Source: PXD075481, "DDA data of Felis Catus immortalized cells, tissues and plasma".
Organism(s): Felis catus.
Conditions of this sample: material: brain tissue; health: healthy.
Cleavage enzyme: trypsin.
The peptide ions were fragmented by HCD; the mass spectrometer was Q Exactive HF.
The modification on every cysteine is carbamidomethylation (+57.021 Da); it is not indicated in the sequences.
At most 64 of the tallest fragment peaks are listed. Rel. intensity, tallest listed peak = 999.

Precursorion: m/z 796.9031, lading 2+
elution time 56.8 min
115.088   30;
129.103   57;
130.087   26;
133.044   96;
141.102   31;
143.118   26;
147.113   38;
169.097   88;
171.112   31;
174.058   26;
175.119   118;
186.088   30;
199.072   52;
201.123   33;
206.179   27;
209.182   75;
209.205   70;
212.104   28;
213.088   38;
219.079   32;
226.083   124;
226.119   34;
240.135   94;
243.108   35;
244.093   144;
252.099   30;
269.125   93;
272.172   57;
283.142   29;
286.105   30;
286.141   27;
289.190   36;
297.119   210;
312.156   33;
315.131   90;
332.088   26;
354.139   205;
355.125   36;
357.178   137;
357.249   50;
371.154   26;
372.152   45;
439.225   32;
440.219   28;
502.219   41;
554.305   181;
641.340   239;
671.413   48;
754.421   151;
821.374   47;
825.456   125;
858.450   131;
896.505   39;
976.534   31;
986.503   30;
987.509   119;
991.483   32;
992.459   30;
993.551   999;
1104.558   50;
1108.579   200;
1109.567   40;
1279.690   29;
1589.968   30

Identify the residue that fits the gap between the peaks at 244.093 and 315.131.
Here the gap is 71.038, a match for alanine (A) with its residue mass of 71.037.

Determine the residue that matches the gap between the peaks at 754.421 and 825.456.
For a gap of 71.035, the match is alanine (A), with residue mass 71.037.

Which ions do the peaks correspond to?
mz,ion
141.10,int. PA-28
143.12,int. GL-28
169.10,int. PA
171.11,int. GL
175.12,y1
186.09,int. NA
201.12,int. LS
212.10,int. NP
213.09,int. DP
226.08,b2-18
240.14,int. PAA
243.11,int. NAG
244.09,b2
272.17,y2
283.14,int. PAN
286.14,int. GLD
297.12,b3-18
315.13,b3
354.14,b4-18
355.13,b4-17
357.18,int. AGLD
372.15,b4
554.31,y5
641.34,y6
754.42,y7
821.37,b9-18
825.46,y8
896.51,y9
976.53,y10-17
993.55,y10
1108.58,y11

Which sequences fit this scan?
1. ENAGLDPAALSPANPR - 99%